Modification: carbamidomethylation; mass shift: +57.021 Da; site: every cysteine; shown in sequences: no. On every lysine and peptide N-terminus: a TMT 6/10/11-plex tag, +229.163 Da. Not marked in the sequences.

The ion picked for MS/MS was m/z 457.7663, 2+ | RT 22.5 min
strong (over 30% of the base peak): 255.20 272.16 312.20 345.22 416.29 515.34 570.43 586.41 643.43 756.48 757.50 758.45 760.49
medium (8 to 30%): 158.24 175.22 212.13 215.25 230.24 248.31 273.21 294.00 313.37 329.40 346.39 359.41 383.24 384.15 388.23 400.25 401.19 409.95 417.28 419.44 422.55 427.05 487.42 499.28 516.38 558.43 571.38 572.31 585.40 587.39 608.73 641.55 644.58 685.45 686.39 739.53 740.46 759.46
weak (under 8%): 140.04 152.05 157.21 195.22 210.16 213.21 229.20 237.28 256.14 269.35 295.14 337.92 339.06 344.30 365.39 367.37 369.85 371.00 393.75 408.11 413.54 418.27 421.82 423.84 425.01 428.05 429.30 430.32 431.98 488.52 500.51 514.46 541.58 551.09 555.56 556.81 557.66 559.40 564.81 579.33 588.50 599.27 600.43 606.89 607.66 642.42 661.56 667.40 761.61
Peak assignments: 175.22 -> y1 +R, 272.16 -> y2 +P, 400.25 -> y4 +AG, 499.28 -> y5 +V, 570.43 -> y6 +A, 345.22 -> b1 +D, 416.29 -> b2 +A, 515.34 -> b3 +V, 586.41 -> b4 +A, 643.43 -> b5 +G, 740.46 -> b6 +P, 255.20 -> y2-NH3, 312.20 -> y3-NH3, 383.24 -> y4-NH3, 388.23 -> a2, 487.42 -> a3, 558.43 -> a4, 401.19 -> y4 iso1, 417.28 -> b2 iso1, 516.38 -> b3 iso1, 571.38 -> y6 iso1, 587.39 -> b4 iso1, 644.58 -> b5 iso1
Potential peptides: {"DAVAGPR": "almost certain, 99%"}
Modifications: only the fixed ones | Elemental formula: C36[13C]4H68N11[15N]O12 | Intensity explained: 53% | Bond coverage: 6 of 6 | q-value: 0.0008 | Precursor neutral mass: 913.518 Da

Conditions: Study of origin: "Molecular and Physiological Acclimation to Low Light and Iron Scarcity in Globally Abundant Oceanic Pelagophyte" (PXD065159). Sample origin: Pelagomonas calceolata. Experimental condition: strain: CCMP1756; material: cells; medium: Aquil synthetic seawater; mixed conditions: iron replete, deplete and resupply at high and low light, day and night, plus pooled reference; fraction: 9. The protease used was trypsin. Instrument: LTQ Orbitrap Velos, CID. Low-resolution MS/MS; allow 0.5 m/z on fragment masses.